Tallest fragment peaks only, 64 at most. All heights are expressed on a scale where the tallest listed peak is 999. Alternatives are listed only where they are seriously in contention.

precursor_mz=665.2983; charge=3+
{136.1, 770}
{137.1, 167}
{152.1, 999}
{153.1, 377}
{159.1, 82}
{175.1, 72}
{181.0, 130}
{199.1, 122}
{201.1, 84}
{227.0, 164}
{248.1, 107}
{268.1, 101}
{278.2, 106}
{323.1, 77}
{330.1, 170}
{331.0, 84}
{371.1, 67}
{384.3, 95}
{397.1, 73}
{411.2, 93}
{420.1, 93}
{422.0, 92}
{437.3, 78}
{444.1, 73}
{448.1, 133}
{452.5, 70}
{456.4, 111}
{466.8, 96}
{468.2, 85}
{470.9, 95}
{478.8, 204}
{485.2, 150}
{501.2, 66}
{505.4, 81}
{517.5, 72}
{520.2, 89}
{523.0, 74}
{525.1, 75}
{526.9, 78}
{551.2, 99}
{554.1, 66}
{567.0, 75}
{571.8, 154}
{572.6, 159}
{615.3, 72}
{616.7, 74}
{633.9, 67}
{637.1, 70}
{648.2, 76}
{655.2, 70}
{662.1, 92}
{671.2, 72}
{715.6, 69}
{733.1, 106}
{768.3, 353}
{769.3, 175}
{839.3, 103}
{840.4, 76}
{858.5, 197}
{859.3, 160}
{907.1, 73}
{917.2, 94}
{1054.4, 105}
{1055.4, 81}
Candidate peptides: {"T(+79.97)PPGLQHENTAPADYFR": "near certain"}
PTMs: phosphorylation on T1 | Formula: C85H125N24O30P | Calculated mass: 1992.8731 Da | Precursor error: -0.0 ppm | Share of listed intensity explained: 37% | Bond coverage: 7 of 16 | Source protein: Nucleoporin p58/p45 (Nup58, Q8R332) | Protein positions: 319-335 | Residues the ladder does not order: P3-T10, A13-D14, Y15-F16
Marked peaks: 136.1 immonium Y, 768.3 y6, 478.8 b9-H3PO4^2, 858.5 y15^2, 769.3 y6 13C, 572.6 y15^3, 485.2 y3, 448.1 b5-H3PO4, 181.0 b2-H3PO4, 278.2 b3-H3PO4, 1054.4 y9 or b9, 839.3 y7, 470.9 y8^2 or b8^2, 420.1 y7^2, 422.0 b8-H3PO4^2, 468.2 y3-NH3, 907.1 y16^2, 671.2 y5, 175.1 y1

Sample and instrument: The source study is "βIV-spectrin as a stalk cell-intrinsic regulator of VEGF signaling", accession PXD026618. The sample is from Mus musculus. Sample details: material: endothelial cells; extract: phosphopeptide enrichment, TiO2. The instrument was Orbitrap Fusion Lumos. Fragment m/z values are accurate only to about 0.5.